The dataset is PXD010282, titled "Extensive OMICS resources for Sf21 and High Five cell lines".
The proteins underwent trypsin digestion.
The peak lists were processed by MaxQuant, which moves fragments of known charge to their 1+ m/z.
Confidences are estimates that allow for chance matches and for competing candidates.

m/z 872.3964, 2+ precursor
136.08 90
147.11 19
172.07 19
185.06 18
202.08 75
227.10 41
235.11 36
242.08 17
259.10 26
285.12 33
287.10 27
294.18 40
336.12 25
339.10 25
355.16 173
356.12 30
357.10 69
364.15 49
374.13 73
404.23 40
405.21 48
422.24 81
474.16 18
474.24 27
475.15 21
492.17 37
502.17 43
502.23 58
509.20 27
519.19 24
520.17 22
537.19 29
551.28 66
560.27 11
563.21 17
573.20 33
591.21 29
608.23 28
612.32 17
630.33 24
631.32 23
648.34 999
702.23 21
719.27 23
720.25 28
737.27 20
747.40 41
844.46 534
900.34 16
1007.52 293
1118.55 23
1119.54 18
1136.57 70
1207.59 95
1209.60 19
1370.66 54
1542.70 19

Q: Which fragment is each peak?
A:
147.11	y1
294.18	y2
422.24	y3
551.28	y4
648.34	y5
747.40	y6
844.46	y7
1007.52	y8
1136.57	y9
1207.59	y10
1370.66	y11
1542.70	y13
202.08	b2
259.10	b3
374.13	b4
537.19	b5
608.23	b6
737.27	b7
900.34	b8
404.23	y3-H2O
405.21	y3-NH3
630.33	y5-H2O
1118.55	y9-H2O
1119.54	y9-NH3
560.27	y9-NH3 2+
185.06	b2-NH3
242.08	b3-NH3
356.12	b4-H2O
357.10	b4-NH3
519.19	b5-H2O
520.17	b5-NH3
591.21	b6-NH3
719.27	b7-H2O
720.25	b7-NH3
509.20	a5
172.07	int NG
227.10	int PE
235.11	int YA
287.10	int NGD
336.12	int GDY
355.16	int PEQ
364.15	int YAE
502.23	int PEQF
136.08	imm. Y

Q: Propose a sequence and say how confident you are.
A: SNGDYAEYPVPEQFK - 0.99

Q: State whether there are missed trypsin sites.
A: None present.

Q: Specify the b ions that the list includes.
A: b2, b3, b4, b5, b6, b7 and b8.

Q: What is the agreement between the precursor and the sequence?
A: The m/z calculates to 872.3967, so the error is -0.3 ppm.